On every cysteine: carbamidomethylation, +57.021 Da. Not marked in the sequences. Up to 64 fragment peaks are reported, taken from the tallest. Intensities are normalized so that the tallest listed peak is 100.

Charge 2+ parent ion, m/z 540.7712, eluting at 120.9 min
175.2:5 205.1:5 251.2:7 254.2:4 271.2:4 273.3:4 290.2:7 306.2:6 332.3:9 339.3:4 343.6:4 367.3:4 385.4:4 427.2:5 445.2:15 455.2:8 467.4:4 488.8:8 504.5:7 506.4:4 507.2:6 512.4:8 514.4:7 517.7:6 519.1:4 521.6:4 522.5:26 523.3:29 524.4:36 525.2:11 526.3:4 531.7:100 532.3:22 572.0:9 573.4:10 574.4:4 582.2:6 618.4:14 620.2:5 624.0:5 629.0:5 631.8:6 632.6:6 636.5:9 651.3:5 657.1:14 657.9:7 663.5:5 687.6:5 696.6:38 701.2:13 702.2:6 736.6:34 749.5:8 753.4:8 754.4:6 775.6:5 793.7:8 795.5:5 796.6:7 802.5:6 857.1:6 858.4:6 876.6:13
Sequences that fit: {"FLALSDQTW": "98%"}
Calculated mass: 1079.5288 Da
Explained intensity: 29%
Specificity: one end was not made by the enzyme
Order not fixed by the main ion series: F1-A3, S5-Q7
Peak annotations: 205.1 (y1); 306.2 (y2); 332.3 (b3); 445.2 (b4); 514.4 (b5-H2O); 531.7 (p-H2O++); 618.4 (y5-H2O); 636.5 (y5); 749.5 (y6); 775.6 (b7); 802.5 (y7-H2O); 876.6 (b8)

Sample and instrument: Sample organism: Bacillus subtilis subsp. subtilis str. 168. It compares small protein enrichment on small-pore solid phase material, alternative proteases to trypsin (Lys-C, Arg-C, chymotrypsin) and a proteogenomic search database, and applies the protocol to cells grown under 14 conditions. Experimental condition: strain: 168 trp+; material: cells; extract: trypsin digest; method: LTQ Orbitrap Elite, CID. Digestion of the proteins employed trypsin. The data were collected using CID fragmentation. MS2 resolution: low (0.5 m/z tolerance).